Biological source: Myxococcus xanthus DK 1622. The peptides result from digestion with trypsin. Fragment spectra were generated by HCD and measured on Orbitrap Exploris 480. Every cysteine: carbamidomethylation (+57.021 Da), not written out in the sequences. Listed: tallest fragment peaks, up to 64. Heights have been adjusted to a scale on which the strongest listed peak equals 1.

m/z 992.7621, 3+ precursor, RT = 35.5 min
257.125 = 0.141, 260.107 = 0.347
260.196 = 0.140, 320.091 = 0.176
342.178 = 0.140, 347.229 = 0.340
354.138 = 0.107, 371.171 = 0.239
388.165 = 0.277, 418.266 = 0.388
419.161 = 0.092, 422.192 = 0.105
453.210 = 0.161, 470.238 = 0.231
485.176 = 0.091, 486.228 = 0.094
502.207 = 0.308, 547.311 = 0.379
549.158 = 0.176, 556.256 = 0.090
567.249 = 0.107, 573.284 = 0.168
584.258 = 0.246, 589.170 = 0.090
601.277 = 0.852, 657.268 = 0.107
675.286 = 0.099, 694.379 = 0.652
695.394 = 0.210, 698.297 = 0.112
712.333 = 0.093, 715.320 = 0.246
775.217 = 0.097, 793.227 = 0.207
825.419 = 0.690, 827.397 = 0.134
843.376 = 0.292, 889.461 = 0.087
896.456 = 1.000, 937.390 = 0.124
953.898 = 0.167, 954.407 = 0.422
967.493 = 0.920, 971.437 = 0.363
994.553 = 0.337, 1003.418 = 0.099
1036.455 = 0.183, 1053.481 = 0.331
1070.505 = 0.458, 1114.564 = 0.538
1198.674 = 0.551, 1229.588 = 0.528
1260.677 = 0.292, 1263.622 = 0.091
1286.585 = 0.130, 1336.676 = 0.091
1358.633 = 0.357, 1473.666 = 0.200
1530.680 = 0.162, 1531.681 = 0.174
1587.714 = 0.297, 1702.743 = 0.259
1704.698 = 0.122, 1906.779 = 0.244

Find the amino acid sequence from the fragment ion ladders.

From precursor m/z 992.7621 and charge 3+, the neutral mass comes to 2975.264 Da.

For the y series, read from the C-terminus and start from water plus a proton (19.018):
y2 260.196: +241.178 = a gap that may be K + L/I (this step gives no order)
y3 347.229: +87.033 = S
y4 418.266: +71.037 = A
y5 547.311: +129.045 = E
y6 694.379: +147.068 = F
y7 825.419: +131.040 = M
y8 896.456: +71.037 = A
y9 967.493: +71.037 = A
y10 1114.564: +147.071 = F
y11 1229.588: +115.024 = D
y12 1358.633: +129.045 = E
y13 1473.666: +115.033 = D
y14 1530.680: +57.014 = G
y15 1587.714: +57.034 = G
y16 1702.743: +115.029 = D
Between the last y ion and the whole peptide (MH+): 1273.53 = residues not identified by this step

b series, read from the N-terminus, starting from a proton (1.007):
b2 260.107: +259.100 = a gap that may be C(+57.02) + V, or M + Q (this step gives no order)
b3 388.165: +128.058 = Q
b4 502.207: +114.042 = N
b5 601.277: +99.070 = V
b6 715.320: +114.043 = N
b7 843.376: +128.056 = Q
b8 971.437: +128.061 = Q
b9 1070.505: +99.068 = V

Given the precursor mass, the b ion at 1070.505 and the y ion at 1702.743 break bonds that are 204.03 apart: residues not identified by this step

The steps fix [259.100]QNVNQQV[204.03]DGGDEDFAAMFEAS[241.178], where a mass stands for residues that they leave open.

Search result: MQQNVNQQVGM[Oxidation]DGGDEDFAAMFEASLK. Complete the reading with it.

259.100 = MQ (calculated 259.099)
204.03 = GM[Oxidation] (calculated 204.057)
241.178 = LK (calculated 241.179)
The peptide's calculated mass is 2975.274 Da.

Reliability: 0.99
Identified fragments:
mz,ion
257.125,internal QQ
260.107,b2
260.196,y2
320.091,internal GM[Oxidation]D
342.178,internal QNV
347.229,y3
371.171,internal QQN
388.165,b3
418.266,y4
419.161,internal VGM[Oxidation]D
470.238,internal QQNV
485.176,b4-NH3
502.207,b4
547.311,y5
573.284,a5
601.277,b5
694.379,y6
698.297,b6-NH3
715.320,b6
825.419,y7
843.376,b7
896.456,y8
953.898,y18++
954.407,b8-NH3
967.493,y9
971.437,b8
1053.481,b9-NH3
1070.505,b9
1114.564,y10
1229.588,y11
1358.633,y12
1473.666,y13
1530.680,y14
1531.681,y14 13C
1587.714,y15
1702.743,y16
1906.779,y18